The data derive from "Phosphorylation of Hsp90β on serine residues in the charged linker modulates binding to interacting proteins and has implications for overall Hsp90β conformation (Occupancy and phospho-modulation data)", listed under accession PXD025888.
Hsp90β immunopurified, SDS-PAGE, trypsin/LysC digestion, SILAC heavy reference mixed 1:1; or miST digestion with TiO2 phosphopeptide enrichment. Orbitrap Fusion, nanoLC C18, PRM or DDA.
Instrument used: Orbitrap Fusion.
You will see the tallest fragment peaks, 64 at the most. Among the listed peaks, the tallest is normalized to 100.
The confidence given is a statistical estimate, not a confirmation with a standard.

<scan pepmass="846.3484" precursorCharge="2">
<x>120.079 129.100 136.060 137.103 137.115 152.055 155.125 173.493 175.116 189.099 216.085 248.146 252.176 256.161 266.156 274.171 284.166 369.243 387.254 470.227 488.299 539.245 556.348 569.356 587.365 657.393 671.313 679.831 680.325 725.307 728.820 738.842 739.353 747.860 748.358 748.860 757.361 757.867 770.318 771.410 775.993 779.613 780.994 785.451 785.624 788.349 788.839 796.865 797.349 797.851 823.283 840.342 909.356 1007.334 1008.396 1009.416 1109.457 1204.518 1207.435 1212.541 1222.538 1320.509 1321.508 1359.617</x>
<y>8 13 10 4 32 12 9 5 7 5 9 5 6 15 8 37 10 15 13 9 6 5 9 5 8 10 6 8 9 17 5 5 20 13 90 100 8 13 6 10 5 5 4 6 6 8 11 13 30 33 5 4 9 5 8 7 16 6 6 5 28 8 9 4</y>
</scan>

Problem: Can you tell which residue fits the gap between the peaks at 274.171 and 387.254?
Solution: That is a gap of 113.083, so it matches leucine or isoleucine (L/I) (residue mass 113.084).

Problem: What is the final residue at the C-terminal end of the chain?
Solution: Lysine [K].

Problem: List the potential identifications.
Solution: HK[+8.0142]LTVS[+79.9663]DGES[+79.9663]GEEK[+8.0142], 0.99

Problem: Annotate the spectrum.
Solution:
| m/z | ion |
|---|---|
| 274.171 | b(2) |
| 797.851 | precursor-H3PO4²⁺+i |
| 137.115 | y(1)-H2O |
| 797.349 | precursor-H3PO4²⁺ |
| 725.307 | y(7)-H3PO4 |
| 256.161 | b(2)-H2O |
| 369.243 | b(3)-H2O |
| 387.254 | b(3) |
| 284.166 | y(2) |
| 771.410 | b(7)-H3PO4 |
| 155.125 | y(1) |
| 470.227 | y(4) |
| 266.156 | y(2)-H2O |
| 587.365 | b(5) |
| 488.299 | b(4) |
| 1207.435 | y(11)-H3PO4 |
| 569.356 | b(5)-H2O |
| 823.283 | y(7) |
| 1007.334 | y(9)-H3PO4 |
| 539.245 | y(5)-H3PO4 |
| 728.820 | y(13)-H3PO4²⁺ |
| 840.342 | y(8)-H3PO4 |

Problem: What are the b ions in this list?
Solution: b2, b3, b4 and b5.

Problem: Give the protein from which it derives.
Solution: Transcriptional regulator ATRX (ATRX, P46100), residues 1343 to 1356.

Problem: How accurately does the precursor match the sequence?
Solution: Referenced to the computed m/z of 846.3484, the error is 0.0 ppm.